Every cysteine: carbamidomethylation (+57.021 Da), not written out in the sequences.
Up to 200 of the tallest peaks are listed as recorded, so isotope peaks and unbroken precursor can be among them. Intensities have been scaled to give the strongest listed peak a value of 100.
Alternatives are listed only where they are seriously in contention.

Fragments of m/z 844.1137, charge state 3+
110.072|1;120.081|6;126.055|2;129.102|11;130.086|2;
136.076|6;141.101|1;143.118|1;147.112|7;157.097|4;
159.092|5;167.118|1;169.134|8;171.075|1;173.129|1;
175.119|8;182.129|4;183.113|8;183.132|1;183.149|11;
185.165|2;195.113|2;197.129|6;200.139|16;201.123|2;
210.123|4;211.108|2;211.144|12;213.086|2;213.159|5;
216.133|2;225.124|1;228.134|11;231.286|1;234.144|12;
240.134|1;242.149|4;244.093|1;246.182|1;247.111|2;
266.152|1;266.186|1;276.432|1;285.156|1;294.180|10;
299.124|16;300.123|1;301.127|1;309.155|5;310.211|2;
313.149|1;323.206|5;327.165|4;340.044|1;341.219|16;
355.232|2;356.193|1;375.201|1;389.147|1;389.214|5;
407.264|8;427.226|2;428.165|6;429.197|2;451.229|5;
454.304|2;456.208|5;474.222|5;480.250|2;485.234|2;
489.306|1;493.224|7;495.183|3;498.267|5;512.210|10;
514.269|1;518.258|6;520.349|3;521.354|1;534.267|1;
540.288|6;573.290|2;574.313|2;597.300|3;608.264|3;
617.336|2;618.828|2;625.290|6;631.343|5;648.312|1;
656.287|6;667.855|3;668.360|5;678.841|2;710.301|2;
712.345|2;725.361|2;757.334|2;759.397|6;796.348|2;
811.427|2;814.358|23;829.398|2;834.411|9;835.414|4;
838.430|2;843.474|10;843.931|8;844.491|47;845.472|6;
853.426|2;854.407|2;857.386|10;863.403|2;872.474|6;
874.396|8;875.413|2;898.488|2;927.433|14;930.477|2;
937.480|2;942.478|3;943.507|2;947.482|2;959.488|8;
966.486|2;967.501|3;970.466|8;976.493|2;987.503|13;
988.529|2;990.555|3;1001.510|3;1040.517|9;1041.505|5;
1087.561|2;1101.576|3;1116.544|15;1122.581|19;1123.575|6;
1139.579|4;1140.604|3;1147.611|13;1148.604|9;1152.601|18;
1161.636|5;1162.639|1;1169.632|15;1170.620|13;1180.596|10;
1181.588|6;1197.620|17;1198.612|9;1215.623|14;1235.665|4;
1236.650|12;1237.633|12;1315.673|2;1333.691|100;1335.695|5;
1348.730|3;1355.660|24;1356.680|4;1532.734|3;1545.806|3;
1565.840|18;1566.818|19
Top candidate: QVLPDGNQIPLPPVLLGTYGSDSK with a sodium ion in place of a proton (+21.982 Da) (unlocalised) [0.90]
Source protein: Cytosolic non-specific dipeptidase (412393, A0A7M7R5Q5) | Organism: Apis mellifera | Observed mass: 2529.319 Da
Ions assigned: y1-H2O (129.102), y1-NH3 (130.086), immonium Y (136.076), y1 (147.112), internal PP-CO (167.118), internal PV-CO (169.134), internal LP-CO (183.149), internal VL-CO (185.165), internal PP (195.113), internal PV (197.129), a2 (200.139), b2-H2O (210.123), b2-NH3 (211.108), internal LP (211.144), internal VL (213.159), y2-H2O (216.133), b2 (228.134), y2 (234.144), internal QI (242.149), y5^2 (247.111), internal PPV (294.180), internal VLP (310.211), b3-H2O (323.206), b3 (341.219), internal NQI (356.193), internal LPPV (407.264), y5 (493.224), internal PPVLL (520.349), internal PPVLL iso1 (521.354), y12^2 (618.828), y6 (656.287), y7 (757.334), y8-H2O (796.348), y8 (814.358), precursor-NH3^3 (838.430), b8-NH3 (857.386), b8 (874.396), y9 (927.433), a9 (959.488), b9-NH3 (970.466), b9 (987.503), y10 (1040.517), y11-NH3 (1122.581), y11-NH3 iso1 (1123.575), y11 (1139.579), a11 (1169.632), b11-NH3 (1180.596), b11 (1197.620), y12 (1236.650), y13-H2O (1315.673), y13 (1333.691)

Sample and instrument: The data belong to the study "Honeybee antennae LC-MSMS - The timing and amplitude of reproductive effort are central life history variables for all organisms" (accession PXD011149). This one is from Apis mellifera. Protease used: trypsin. Mass spectrometer used: Q Exactive.